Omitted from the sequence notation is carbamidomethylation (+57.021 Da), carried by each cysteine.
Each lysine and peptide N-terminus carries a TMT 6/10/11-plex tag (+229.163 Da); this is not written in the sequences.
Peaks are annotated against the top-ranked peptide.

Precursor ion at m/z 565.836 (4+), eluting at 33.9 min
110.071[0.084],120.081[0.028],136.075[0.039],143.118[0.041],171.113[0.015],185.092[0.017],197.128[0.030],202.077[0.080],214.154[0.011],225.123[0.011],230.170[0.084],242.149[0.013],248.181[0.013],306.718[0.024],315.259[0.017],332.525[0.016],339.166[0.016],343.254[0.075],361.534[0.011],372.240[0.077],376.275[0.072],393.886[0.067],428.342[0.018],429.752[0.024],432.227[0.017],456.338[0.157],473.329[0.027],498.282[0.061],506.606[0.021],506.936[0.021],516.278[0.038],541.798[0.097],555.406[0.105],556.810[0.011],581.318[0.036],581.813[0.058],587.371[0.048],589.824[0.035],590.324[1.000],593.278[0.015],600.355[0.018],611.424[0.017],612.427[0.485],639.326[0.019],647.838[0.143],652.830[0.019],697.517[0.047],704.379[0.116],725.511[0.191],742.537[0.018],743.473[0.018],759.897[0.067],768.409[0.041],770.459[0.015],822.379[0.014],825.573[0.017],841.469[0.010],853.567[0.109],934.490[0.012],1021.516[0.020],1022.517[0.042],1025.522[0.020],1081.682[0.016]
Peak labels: 376.275 -> y1 +K, 587.371 -> y3 +PN, 743.473 -> y4 +R, 372.240 -> y4^2+, 429.752 -> y5^2+ +D, 498.282 -> y6^2+ +H, 332.525 -> y6^3+, 541.798 -> y7^2+ +S, 361.534 -> y7^3+, 590.324 -> y8^2+ +P, 393.886 -> y8^3+, 647.838 -> y9^2+ +D, 432.227 -> y9^3+, 704.379 -> y10^2+ +I, 768.409 -> y11^2+ +Q, 343.254 -> b1 +L, 456.338 -> b2 +I, 555.406 -> b3 +V, 612.427 -> b4 +G, 725.511 -> b5 +L, 853.567 -> b6 +Q, 1081.682 -> b8 +ID, 841.469 -> y5-NH3, 581.318 -> y8-H2O^2+, 581.813 -> y8-NH3^2+, 639.326 -> y9-NH3^2+, 759.897 -> y11-NH3^2+, 315.259 -> a1, 428.342 -> a2, 697.517 -> a5, 825.573 -> a6, 143.118 -> internal GL-CO, 171.113 -> internal GL, 185.092 -> internal PS, 214.154 -> internal LQ-CO, 242.149 -> internal LQ, 593.278 -> internal PSHDR, 110.071 -> Imm-H, 230.170 -> tag ion
Match: LIVGLQIDPSHDRPNK
Confidence: 0.99
Calculated monoisotopic mass: 2259.3105 Da; Bonds covered: 14 of 15; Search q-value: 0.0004; Precursor neutral mass: 2259.315 Da; Specificity: one end was not made by the enzyme; Residues the ladder does not order: P14-N15

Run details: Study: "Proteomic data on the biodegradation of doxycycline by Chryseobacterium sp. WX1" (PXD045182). The origin of the sample is Chryseobacterium sp. P567. Sample conditions: strain: WX1; material: cells; time: 24 h; medium: doxycycline degradation medium. Proteins were proteolysed with trypsin. The mass spectrometer used was Orbitrap Exploris 480, with HCD as the fragmentation method.